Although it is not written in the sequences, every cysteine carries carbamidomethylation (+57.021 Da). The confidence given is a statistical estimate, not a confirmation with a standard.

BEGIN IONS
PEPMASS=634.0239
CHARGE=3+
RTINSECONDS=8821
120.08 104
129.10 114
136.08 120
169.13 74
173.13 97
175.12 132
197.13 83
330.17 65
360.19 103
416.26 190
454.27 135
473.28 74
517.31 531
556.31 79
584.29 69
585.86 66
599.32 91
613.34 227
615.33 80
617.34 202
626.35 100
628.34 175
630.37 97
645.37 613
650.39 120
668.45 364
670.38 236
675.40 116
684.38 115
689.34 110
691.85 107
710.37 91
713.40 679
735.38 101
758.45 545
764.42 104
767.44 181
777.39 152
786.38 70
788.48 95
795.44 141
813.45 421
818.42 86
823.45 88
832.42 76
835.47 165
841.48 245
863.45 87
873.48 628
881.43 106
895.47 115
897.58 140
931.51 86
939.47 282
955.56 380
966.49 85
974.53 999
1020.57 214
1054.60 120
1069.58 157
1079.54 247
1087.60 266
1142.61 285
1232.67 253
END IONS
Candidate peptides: {"EKPVPVYLTDLQTGAIR": "99%"}
Modified residues: none
From protein: Nuclear factor NF4 (BN1205_043690, B9Q033)
Fragment annotation: 175.12 [y1+], 416.26 [y4+], 517.31 [y5+], 645.37 [y6+], 758.45 [y7+], 873.48 [y8+], 974.53 [y9+], 1087.60 [y10+], 454.27 [b4+], 650.39 [b6+], 813.45 [b7+], 1142.61 [b10+], 1232.67 [y11-H2O+], 795.44 [b7-H2O+], 169.13 [internal PV-CO], 197.13 [internal PV], 330.17 [internal LTD], 360.19 [internal PVY], 473.28 [internal PVYL], 556.31 [internal PVPVY], 136.08 [imm Y]

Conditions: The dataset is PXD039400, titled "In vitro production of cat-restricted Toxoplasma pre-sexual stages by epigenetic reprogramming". Species in the dataset: Homo sapiens and Toxoplasma gondii RH. Sample details: strain: RH AP2XII-1 mAID / AP2XI-2 mAID; material: infected human foreskin fibroblast cells; genotype: AP2XII-1 and AP2XI-2 conditional double knockdown (auxin-inducible degron); treatment: indole-3-acetic acid (AP2 depletion); time: 48 h; medium: DMEM with 10% fetal bovine serum. Enzymatic digestion was performed using trypsin. The instrument used was Q Exactive HF.